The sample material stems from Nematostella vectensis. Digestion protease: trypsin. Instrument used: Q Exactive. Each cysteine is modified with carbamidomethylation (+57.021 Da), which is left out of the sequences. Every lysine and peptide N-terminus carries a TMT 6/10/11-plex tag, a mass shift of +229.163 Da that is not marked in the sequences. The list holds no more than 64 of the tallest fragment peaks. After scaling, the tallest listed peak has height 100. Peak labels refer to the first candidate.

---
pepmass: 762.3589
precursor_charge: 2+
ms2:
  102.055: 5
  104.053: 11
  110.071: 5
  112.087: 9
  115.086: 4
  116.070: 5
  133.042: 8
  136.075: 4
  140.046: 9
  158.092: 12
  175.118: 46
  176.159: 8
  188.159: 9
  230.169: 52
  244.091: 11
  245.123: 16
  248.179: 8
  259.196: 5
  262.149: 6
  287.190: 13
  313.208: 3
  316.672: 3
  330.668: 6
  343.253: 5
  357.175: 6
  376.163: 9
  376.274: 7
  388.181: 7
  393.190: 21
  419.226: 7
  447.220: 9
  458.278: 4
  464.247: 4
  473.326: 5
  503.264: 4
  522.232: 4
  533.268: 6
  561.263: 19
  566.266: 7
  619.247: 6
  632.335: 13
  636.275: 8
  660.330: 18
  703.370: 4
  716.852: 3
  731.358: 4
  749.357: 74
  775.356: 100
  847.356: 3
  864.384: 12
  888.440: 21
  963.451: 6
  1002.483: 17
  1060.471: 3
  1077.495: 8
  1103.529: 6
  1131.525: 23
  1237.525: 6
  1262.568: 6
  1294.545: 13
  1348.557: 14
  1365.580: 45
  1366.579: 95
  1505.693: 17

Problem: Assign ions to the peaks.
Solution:
m/z 175.118: y1
m/z 262.149: y2
m/z 393.190: y3
m/z 522.232: y4
m/z 636.275: y5
m/z 749.357: y6
m/z 864.384: y7
m/z 963.451: y8
m/z 1077.495: y9
m/z 1237.525: y10
m/z 287.190: b1
m/z 447.220: b2
m/z 561.263: b3
m/z 660.330: b4
m/z 775.356: b5
m/z 888.440: b6
m/z 1002.483: b7
m/z 1131.525: b8
m/z 1262.568: b9
m/z 158.092: y1-NH3
m/z 245.123: y2-NH3
m/z 376.163: y3-NH3
m/z 619.247: y5-NH3
m/z 847.356: y7-NH3
m/z 1060.471: y9-NH3
m/z 259.196: a1
m/z 419.226: a2
m/z 533.268: a3
m/z 632.335: a4
m/z 1103.529: a8
m/z 244.091: internal NE
m/z 357.175: internal INE
m/z 102.055: imm(E)
m/z 104.053: imm(M)
m/z 112.087: imm(R-NH3)
m/z 133.042: imm(C(cam))
m/z 230.169: cleaved tag

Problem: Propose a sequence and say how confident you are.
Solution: GCNVDINEMSR
Estimated probability: 99%

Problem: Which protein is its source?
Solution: Coronin (NEMVEDRAFT_v1g12130, A7SAI2), residues 321 to 331.